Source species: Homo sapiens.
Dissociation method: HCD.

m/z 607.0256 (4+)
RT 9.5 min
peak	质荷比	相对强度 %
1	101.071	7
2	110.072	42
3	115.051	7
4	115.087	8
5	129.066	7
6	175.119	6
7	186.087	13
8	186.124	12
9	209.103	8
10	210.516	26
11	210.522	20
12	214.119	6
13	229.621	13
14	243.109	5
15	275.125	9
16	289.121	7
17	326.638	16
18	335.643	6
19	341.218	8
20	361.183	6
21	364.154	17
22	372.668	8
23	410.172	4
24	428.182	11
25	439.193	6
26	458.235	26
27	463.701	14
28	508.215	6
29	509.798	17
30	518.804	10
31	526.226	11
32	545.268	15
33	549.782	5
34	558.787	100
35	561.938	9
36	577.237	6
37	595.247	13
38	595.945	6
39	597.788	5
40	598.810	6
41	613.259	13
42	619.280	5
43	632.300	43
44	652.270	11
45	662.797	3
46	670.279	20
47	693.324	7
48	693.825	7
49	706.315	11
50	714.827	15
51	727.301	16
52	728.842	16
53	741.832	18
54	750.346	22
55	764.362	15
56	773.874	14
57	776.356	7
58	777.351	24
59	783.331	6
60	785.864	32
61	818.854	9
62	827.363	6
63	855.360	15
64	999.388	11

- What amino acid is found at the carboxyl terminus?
  Residue: arginine (R).

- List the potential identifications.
  * HAETSSGGQAASSHEQAR(cit)SSPGER	0.85
* HAETSSGGQAASSHEQ(deam)ARSSPGER	0.15
Too few site-determining ions to place the modification firmly.

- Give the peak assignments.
  175.119,y1 +R
361.183,y3 +GE
458.235,y4 +P
229.621,y4 2+
545.268,y5 +S
632.300,y6 +S
714.827,y13 2+
750.346,y14 2+ +A
785.864,y15 2+ +A
209.103,b2 +HA
439.193,b4 +ET
526.226,b5 +S
613.259,b6 +S
670.279,b7 +G
335.643,b7 2+
727.301,b8 +G
364.154,b8 2+
855.360,b9 +Q
428.182,b9 2+
463.701,b10 2+ +A
783.331,b16 2+
818.854,b17 2+ +A
619.280,y11-NH3 2+
662.797,y12-NH3 2+
706.315,y13-NH3 2+
741.832,y14-NH3 2+
777.351,y15-NH3 2+
508.215,b5-H2O
595.247,b6-H2O
652.270,b7-H2O
326.638,b7-H2O 2+
827.363,a9
115.051,internal-GG
186.087,internal-GQ
243.109,internal-GGQ
101.071,imm(Q)
110.072,imm(H)

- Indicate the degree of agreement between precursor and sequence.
  The error is +3.4 ppm, given a calculated m/z of 607.0235.